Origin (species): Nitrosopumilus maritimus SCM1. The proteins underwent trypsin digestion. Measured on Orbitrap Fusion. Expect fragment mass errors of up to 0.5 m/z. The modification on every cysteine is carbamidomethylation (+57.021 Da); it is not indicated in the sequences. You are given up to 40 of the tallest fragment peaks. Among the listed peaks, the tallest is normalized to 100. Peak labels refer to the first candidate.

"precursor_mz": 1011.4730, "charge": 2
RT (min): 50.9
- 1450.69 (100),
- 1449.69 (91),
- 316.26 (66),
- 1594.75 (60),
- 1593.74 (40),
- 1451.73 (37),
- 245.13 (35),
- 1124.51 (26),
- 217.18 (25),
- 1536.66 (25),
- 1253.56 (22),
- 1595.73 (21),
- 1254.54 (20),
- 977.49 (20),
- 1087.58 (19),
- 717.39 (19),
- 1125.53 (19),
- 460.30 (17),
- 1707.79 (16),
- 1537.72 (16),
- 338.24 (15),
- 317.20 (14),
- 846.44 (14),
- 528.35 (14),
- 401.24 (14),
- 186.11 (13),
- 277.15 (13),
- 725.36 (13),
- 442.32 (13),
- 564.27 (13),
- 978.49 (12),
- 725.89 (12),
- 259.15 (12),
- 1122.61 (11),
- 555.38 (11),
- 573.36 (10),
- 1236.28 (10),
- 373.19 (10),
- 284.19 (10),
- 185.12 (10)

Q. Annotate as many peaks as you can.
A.
  217.18 a(2)
  245.13 b(2)
  316.26 b(3)
  338.24 y(2)
  401.24 a(4)
  555.38 b(6)-18
  573.36 b(6)
  717.39 y(5)
  725.36 y(11)(2+)
  846.44 y(6)
  977.49 y(7)
  978.49 y(7) 13C
  1124.51 y(8)
  1125.53 y(8) 13C
  1253.56 y(9)
  1254.54 y(9) 13C
  1449.69 y(11)
  1450.69 y(11) 13C
  1536.66 y(12)
  1593.74 y(13)

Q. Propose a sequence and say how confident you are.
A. MLALGSPVEFMESYEYR - 0.99

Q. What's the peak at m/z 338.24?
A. m/z 338.24 is y(2): the last 2 residues (YR), charge 1+.